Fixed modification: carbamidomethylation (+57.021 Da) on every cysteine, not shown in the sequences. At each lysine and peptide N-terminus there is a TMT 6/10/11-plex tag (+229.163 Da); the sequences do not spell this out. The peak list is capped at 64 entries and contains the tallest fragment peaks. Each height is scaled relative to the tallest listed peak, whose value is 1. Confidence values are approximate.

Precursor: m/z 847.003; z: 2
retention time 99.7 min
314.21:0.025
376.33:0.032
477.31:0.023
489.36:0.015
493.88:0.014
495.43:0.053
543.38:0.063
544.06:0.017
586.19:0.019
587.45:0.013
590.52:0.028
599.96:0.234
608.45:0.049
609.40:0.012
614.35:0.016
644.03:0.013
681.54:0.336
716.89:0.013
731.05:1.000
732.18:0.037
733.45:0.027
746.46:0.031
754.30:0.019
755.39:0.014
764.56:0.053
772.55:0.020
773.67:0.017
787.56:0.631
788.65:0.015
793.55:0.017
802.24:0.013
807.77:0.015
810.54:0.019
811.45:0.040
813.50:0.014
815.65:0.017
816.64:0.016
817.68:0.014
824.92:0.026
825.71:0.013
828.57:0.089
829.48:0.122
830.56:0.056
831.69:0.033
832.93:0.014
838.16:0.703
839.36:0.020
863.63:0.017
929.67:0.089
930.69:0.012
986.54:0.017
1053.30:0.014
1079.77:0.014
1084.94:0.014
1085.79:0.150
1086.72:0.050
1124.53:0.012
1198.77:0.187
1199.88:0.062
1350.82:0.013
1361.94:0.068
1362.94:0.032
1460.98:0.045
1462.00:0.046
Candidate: LSALSEVGVIYVLT
Probability correct: 0.99
Chemical formula: C76[13C]4H134N15[15N]O23
Calculated mass: 1691.9912 Da
Cleavages seen: 6 of 13
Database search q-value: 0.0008
Source protein: Transketolase (Synpcc7942_0538, Q31QU9)
Position in protein: 453-466
Protein's organism: Synechococcus elongatus
Measured neutral mass: 1691.991 Da
Specificity: one end was not made by the enzyme
Order not fixed by the main ion series: L1-E6, G8-V9, L13-T14
Fragment ions: y4 (495.43), y5 +I (608.45), y7 +GV (764.56), b6 (830.56), b7 +V (929.67), b9 +GV (1085.79), b10 +I (1198.77), b11 +Y (1361.94), b12 +V (1460.98), y4-H2O (477.31), y5-H2O (590.52), y7-H2O (746.46), precursor-H2O++ (838.16), y5 iso1 (609.40), b6 iso1 (831.69), b7 iso1 (930.69), b9 iso1 (1086.72), b10 iso1 (1199.88), b11 iso1 (1362.94), b12 iso1 (1462.00)

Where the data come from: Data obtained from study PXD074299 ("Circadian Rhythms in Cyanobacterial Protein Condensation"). The sample was sourced from Synechococcus elongatus PCC 7942 = FACHB-805. Sample details: strain: PCC 7942; time: dawn; extract: soluble supernatant fraction. Proteins were cut into peptides with trypsin. Measured on Orbitrap Fusion Lumos (CID). Fragments were measured at unit resolution, so match them within 0.5 m/z.